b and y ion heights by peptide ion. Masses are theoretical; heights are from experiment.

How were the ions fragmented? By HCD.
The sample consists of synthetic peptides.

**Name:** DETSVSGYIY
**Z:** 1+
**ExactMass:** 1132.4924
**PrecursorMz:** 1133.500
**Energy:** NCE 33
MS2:
182.081(75) = y1
245.077(1000) = b2
295.165(238) = y2
346.124(500) = b3
433.157(225) = b4
532.225(162) = b5
619.257(125) = b6
676.278(175) = b7
839.342(137) = b8
$$$$

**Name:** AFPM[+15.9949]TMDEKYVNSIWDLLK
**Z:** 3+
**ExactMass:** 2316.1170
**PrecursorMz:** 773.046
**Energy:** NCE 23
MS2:
219.113(263) = b2
665.296(53) = b11^2
754.411(53) = y12^2
927.969(53) = y15^2
988.546(105) = y8
1050.013(1000) = y17^2
$$$$

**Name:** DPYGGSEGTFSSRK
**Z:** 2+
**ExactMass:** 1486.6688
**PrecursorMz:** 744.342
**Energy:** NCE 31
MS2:
213.087(210) = b2
303.214(10) = y2
376.150(110) = b3
390.246(20) = y3
433.172(70) = b4
477.278(60) = y4
490.193(50) = b5
499.749(10) = y9^2
528.259(30) = y10^2
556.770(130) = y11^2
577.225(30) = b6
624.346(70) = y5
638.302(230) = y12^2
686.828(1000) = y13^2
706.268(20) = b7
725.394(40) = y6
763.289(10) = b8
782.416(200) = y7
911.458(100) = y8
998.490(100) = y9
1055.512(200) = y10
1112.533(600) = y11
1275.596(200) = y12
$$$$

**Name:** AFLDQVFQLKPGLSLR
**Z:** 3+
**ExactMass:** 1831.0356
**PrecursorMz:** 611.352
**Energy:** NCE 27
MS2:
175.119(20) = y1
219.113(660) = b2
321.700(70) = y6^2
332.197(70) = b3
385.748(50) = y7^2
442.290(20) = y8^2
447.224(40) = b4
506.319(50) = y9^2
545.341(20) = y5
575.282(20) = b5
579.853(340) = y10^2
629.388(210) = y11^2
642.393(380) = y6
674.351(20) = b6
693.417(270) = y12^2
750.930(880) = y13^2
770.488(60) = y7
807.472(1000) = y14^2
881.007(30) = y15^2
883.572(40) = y8
1011.631(30) = y9
1158.699(30) = y10
$$$$

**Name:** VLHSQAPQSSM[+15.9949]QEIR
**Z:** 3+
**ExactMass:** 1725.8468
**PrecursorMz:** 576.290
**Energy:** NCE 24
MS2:
175.119(90) = y1
273.156(40) = y4^2
288.203(120) = y2
318.677(60) = b6^2
346.673(180) = y5^2
350.219(60) = b3
367.203(170) = b7^2
390.189(250) = y6^2
417.246(160) = y3
431.233(480) = b8^2
433.705(230) = y7^2
437.251(30) = b4
474.749(240) = b9^2
518.265(40) = b10^2
545.304(310) = y4
546.261(760) = y9^2
565.309(90) = b5
581.780(80) = y10^2
591.782(40) = b11^2
636.346(1000) = b6
655.812(50) = b12^2
692.340(350) = y5
720.333(80) = b13^2
733.399(50) = b7
757.854(50) = y13^2
776.875(30) = b14^2
779.372(370) = y6
861.458(260) = b8
866.404(870) = y7
948.490(100) = b9
994.462(110) = y8
1035.522(20) = b10
$$$$

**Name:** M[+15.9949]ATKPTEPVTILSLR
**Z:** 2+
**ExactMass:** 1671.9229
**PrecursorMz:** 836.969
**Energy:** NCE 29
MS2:
175.119(50) = y1
219.080(320) = b2
320.127(170) = b3
375.235(30) = y3
448.222(50) = b4
488.319(20) = y4
545.275(10) = b5
613.361(80) = y11^2
677.409(80) = y12^2
702.451(20) = y6
727.932(50) = y13^2
775.365(30) = b7
898.572(220) = y8
1027.615(40) = y9
1128.662(60) = y10
1225.715(1000) = y11
1353.810(50) = y12
1454.858(20) = y13
$$$$

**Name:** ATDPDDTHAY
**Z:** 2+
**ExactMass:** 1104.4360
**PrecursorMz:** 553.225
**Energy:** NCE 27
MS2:
173.092(330) = b2
182.081(30) = y1
253.118(40) = y2
288.119(170) = b3
385.172(10) = b4
390.177(80) = y3
409.669(960) = y7^2
462.688(10) = b9^2
467.183(550) = y8^2
491.225(100) = y4
517.707(30) = y9^2
606.252(70) = y5
721.279(120) = y6
818.332(1000) = y7
933.358(420) = y8
1034.406(20) = y9
$$$$

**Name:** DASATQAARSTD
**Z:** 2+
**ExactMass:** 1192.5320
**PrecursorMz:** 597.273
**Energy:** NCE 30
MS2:
187.071(290) = b2
274.103(260) = b3
345.140(140) = b4
436.715(150) = b9^2
478.226(350) = y4
549.263(480) = y5
620.300(910) = y6
748.358(680) = y7
849.406(1000) = y8
920.443(210) = y9
1007.475(220) = y10
$$$$

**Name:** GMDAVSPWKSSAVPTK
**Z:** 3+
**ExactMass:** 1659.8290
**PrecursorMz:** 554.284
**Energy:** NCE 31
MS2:
147.113(120) = y1
189.069(250) = b2
248.160(60) = y2
304.096(200) = b3
345.213(600) = y3
375.133(60) = b4
444.282(30) = y4
474.202(10) = b5
515.319(30) = y5
550.809(420) = y10^2
594.325(480) = y11^2
602.351(40) = y6
643.859(160) = y12^2
679.377(270) = y13^2
689.383(120) = y7
736.891(1000) = y14^2
817.478(70) = y8
1003.557(50) = y9
1100.610(160) = y10
1187.642(70) = y11
$$$$